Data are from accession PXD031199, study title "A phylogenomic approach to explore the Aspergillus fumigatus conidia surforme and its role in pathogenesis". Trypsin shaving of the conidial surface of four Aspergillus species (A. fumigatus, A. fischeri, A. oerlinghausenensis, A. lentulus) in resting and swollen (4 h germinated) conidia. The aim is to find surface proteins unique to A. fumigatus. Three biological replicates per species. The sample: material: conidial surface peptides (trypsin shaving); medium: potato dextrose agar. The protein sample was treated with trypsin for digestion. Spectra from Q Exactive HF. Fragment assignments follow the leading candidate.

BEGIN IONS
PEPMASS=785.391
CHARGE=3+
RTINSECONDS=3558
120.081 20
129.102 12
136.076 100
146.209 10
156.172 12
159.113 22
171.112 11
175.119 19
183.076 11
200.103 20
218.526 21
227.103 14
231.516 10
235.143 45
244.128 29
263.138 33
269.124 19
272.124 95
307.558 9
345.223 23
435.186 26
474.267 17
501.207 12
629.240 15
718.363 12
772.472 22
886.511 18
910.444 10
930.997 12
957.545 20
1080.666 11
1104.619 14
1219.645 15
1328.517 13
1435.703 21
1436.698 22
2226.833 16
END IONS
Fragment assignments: 120.081 -> immonium F, 136.076 -> immonium Y, 171.112 -> internal-VA, 175.119 -> y1, 200.103 -> internal-AQ, 235.143 -> internal-VY-CO, 244.128 -> a3, 263.138 -> internal-VY, 272.124 -> b3, 345.223 -> y3, 435.186 -> b4, 474.267 -> y4, 718.363 -> y13++, 772.472 -> y7, 886.511 -> y8, 957.545 -> y9, 1104.619 -> y10, 1219.645 -> y11, 1435.703 -> y13, 1436.698 -> y13 iso1
Plausible peptides:
- DGVYVAQSVTDDFANGIKEGLR (near certain)
Elemental formula: C102H160N28O36
Intensity explained: 72%
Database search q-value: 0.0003
Measured neutral mass: 2353.151 Da